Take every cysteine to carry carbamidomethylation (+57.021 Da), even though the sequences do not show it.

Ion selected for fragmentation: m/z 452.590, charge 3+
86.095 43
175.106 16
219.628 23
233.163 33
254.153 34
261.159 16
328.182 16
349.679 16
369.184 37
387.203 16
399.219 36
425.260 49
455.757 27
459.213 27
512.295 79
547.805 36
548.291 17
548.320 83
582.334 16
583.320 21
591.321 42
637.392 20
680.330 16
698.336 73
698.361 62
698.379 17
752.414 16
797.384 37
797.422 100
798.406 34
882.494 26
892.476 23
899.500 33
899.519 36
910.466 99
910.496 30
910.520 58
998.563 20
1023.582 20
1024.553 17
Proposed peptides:
1. ERTPVDVILASVG [probable]
Modified residues: none | Elemental formula: C59H102N16O20 | Calculated monoisotopic mass: 1354.7456 Da | Backbone bonds with an ion: 8 of 12 | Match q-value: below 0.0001 | From protein: Coatomer subunit gamma-2 (COPG2, Q9UBF2) | Location: 859-871 | Protein's organism: Homo sapiens
Ion assignments: {"175.106": "y2", "387.203": "b3", "583.320": "b5", "698.336": "b6", "349.679": "b6++", "797.422": "b7", "399.219": "b7++", "910.496": "b8", "455.757": "b8++", "1023.582": "b9", "512.295": "b9++", "547.805": "b10++", "591.321": "b11++", "369.184": "b3-H2O", "680.330": "b6-H2O", "892.476": "b8-H2O", "582.334": "b11-H2O++", "637.392": "internal PVDVIL", "86.095": "immonium L/I"}

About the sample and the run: Species of origin: Homo sapiens. The protein sample was treated with trypsin for digestion. For these measurements the instrument was TripleTOF 5600.